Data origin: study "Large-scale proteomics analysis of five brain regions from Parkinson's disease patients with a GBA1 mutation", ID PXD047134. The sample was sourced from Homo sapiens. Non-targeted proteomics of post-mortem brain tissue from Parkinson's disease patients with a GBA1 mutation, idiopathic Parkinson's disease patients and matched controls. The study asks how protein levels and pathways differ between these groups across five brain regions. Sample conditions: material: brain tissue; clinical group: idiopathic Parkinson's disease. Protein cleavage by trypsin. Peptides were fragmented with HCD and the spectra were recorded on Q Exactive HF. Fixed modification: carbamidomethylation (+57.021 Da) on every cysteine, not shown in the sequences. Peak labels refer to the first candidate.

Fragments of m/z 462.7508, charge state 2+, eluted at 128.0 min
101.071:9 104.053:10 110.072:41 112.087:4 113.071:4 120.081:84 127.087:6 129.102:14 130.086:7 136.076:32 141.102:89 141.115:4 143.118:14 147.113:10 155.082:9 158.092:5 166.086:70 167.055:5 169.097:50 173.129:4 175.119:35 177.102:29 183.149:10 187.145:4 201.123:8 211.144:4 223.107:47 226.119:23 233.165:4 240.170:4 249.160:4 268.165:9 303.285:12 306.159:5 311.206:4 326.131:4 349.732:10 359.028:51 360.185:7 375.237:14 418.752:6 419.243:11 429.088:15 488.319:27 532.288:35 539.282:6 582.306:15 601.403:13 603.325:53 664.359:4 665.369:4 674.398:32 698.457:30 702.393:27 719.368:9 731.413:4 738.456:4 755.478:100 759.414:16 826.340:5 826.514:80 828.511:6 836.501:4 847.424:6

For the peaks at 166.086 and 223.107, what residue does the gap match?
The observed gap, 57.021, agrees with the residue mass of glycine (G), 57.021.

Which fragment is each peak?
y1 +F = 166.086, y2 +G = 223.107, b4 = 532.288, b5 +A = 603.325, b6 +V = 702.393, b7 +G = 759.414, a6 = 674.398, immonium R-NH3 = 112.087, immonium F = 120.081

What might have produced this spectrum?
RIFDAVGF 95%

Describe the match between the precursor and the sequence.
The error is +0.6 ppm, given a calculated m/z of 462.7505.

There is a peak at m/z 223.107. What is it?
m/z 223.107 is assigned as y2, that is, the last 2 residues (GF), charge 1+.